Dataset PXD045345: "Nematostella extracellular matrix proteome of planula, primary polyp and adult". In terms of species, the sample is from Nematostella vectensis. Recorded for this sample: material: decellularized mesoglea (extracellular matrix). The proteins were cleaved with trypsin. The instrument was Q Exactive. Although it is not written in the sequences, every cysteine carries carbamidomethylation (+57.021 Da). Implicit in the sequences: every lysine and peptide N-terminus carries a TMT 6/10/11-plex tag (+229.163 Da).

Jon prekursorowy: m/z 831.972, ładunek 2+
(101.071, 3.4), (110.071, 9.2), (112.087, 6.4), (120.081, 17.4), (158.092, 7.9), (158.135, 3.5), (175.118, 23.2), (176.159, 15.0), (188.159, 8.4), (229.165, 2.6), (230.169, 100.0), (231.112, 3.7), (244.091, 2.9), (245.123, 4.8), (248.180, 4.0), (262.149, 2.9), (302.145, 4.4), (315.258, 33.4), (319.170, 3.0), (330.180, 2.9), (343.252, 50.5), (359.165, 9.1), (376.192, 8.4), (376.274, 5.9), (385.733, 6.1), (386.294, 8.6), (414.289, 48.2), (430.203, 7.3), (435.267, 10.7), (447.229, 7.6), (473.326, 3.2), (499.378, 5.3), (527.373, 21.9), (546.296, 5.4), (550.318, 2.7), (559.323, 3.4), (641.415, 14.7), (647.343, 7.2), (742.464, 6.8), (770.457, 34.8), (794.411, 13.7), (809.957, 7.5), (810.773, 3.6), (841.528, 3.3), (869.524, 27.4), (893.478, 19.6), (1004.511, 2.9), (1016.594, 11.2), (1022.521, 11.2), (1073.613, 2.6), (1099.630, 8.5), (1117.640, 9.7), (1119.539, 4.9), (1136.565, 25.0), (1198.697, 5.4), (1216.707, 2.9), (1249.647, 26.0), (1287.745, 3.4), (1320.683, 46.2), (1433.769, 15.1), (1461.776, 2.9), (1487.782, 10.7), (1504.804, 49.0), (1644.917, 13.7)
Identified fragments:
y1 +R	175.118
y2 +S	262.149
y3 +G	319.170
y4 +G	376.192
y5 +A	447.229
y6 +V	546.296
y7 +T	647.343
y8 +F	794.411
y9 +V	893.478
y10 +E	1022.521
y11 +N	1136.565
y12 +L	1249.647
y13 +A	1320.683
b1 +L	343.252
b2 +A	414.289
b3 +L	527.373
b4 +N	641.415
b5 +E	770.457
b6 +V	869.524
b7 +F	1016.594
b8 +T	1117.640
b9 +V	1216.707
b10 +A	1287.745
y1-NH3	158.092
y2-NH3	245.123
y3-NH3	302.145
y4-NH3	359.165
y5-NH3	430.203
y10-H2O	1004.511
y11-NH3	1119.539
b8-H2O	1099.630
b9-H2O	1198.697
a1	315.258
a2	386.294
a3	499.378
a5	742.464
a6	841.528
int NE	244.091
R-NH3 immonium	112.087
F immonium	120.081
whole tag	230.169
Possible peptides:
#1 LALNEVFTVAGGSR, 99%
Modifications: only the fixed ones
Elemental formula: C71[13C]4H124N19[15N]O22
Intensity explained: 78%
Cleavages seen: 13 of 13
Protein: Collagen alpha-3(VI) chain (NEMVEDRAFT_v1g213152, A7SJB7)
Position in protein: 716-729
Organism: Nematostella vectensis
Residues the ladder does not order: none